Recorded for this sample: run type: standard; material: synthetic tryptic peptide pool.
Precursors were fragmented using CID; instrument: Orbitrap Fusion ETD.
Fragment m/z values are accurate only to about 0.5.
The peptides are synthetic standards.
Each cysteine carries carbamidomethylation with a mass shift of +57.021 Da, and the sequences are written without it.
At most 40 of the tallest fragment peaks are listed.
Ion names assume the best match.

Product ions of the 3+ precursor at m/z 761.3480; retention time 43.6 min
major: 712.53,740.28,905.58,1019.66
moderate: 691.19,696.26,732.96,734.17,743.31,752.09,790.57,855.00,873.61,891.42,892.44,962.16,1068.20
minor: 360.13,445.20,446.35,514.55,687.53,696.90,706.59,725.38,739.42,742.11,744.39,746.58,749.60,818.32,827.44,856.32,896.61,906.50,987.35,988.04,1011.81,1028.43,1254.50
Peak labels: [(905.58, "y14++"), (712.53, "y17+++"), (1019.66, "y16++"), (962.16, "y15++"), (891.42, "y7"), (732.96, "y11++"), (855.00, "y13++"), (696.26, "b11++"), (1068.20, "y17++"), (790.57, "y12++"), (892.44, "y7 iso1"), (360.13, "b3"), (1028.43, "y8"), (445.20, "a4"), (818.32, "b7"), (896.61, "y14-H2O++"), (1254.50, "b10")]
Proposed sequence: FPDITEDCYLHPNILCM(ox)K
Estimated confidence: near certain, 99%
Chemical formula: C100H152N24O31S3
Monoisotopic mass: 2281.0217 Da
Error: +0.2 ppm
Share of listed intensity explained: 55%
Backbone bonds with an ion: 9 of 17
Residues the ladder does not order: C8-L10, P12-K18